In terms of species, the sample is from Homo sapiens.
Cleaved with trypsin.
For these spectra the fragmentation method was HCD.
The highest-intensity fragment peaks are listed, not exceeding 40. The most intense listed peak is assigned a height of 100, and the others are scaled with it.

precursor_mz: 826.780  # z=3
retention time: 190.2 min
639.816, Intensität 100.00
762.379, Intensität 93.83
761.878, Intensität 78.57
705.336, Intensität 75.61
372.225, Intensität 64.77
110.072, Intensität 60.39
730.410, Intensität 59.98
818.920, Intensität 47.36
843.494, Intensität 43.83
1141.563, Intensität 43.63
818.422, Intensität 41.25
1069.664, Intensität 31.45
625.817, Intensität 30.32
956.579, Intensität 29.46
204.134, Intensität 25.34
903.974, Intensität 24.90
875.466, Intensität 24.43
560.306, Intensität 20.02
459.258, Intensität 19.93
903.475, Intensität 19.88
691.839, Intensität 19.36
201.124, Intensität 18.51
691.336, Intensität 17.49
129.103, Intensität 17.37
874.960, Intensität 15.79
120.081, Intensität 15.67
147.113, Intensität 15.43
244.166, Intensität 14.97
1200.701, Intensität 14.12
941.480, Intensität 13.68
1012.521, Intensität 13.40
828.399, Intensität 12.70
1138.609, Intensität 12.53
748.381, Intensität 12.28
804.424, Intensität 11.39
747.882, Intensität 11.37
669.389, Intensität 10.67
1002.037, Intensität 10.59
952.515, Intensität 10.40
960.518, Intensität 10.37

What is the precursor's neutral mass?
The calculation (m/z − 1.00728) × 3 returns 2477.318 Da.

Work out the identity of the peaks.
147.113 [y1 +K], 204.134 [y2 +G], 372.225 [y4 +PA], 459.258 [y5 +S], 560.306 [y6 +T], 730.410 [y8 +GI], 843.494 [y9 +L], 956.579 [y10 +I], 1069.664 [y11 +L], 1200.701 [y12 +M], 669.389 [y13 2+ +H], 828.399 [b7], 941.480 [b8 +L], 1012.521 [b9 +A], 1141.563 [b10 +E], 639.816 [b11 2+ +H], 705.336 [b12 2+ +M], 761.878 [b13 2+ +L], 818.422 [b14 2+ +I], 874.960 [b15 2+ +L], 903.475 [b16 2+ +G], 129.103 [y1-H2O], 110.072 [imm. H], 762.379 [b13 2+ isotope], 818.920 [b14 2+ isotope], 875.466 [b15 2+ isotope], 903.974 [b16 2+ isotope]

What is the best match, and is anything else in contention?
LARDEGWLAEHMLILGITSPAGK (0.99)

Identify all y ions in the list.
y1, y2, y4, y5, y6, y8, y9, y10, y11, y12 and y13.

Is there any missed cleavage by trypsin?
After R3; 1 in total.